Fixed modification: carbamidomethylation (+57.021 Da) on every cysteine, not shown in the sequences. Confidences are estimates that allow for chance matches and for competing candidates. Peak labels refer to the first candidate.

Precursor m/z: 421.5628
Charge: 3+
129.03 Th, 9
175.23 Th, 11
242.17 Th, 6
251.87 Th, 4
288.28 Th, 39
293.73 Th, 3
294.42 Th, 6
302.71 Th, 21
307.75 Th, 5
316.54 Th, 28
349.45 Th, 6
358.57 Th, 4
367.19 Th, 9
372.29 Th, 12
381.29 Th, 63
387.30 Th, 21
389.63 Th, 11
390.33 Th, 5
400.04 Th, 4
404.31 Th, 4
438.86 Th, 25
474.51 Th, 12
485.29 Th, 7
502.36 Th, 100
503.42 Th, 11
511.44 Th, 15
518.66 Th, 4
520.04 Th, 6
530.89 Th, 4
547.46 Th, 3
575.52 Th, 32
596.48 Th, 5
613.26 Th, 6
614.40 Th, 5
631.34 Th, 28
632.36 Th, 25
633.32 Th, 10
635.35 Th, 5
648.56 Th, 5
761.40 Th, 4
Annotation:
175.23: y1
288.28: y2
387.30: y3
502.36: y4
251.87: y4^2
631.34: y5
389.63: y6^2
511.44: y9^2
575.52: y10^2
242.17: b2
761.40: b7
381.29: b7^2
438.86: b8^2
372.29: b7-H2O^2
316.54: y5^2 or b6^2
503.42: y4 M+1
Rank 1: LKDGAFEDVLR
P(correct): 99%
Formula: C56H91N15O18
Matched intensity: 70%
Species: Oryza sativa

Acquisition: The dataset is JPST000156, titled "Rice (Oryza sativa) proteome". The sample under study is from Oryza sativa. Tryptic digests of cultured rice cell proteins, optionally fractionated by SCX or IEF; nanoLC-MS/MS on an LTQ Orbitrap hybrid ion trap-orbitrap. Recorded for this sample: material: undifferentiated cultured cells; extract: tryptic digest. The protein sample was treated with trypsin for digestion. Instrument | LTQ Orbitrap. Fragment m/z values are accurate only to about 0.5.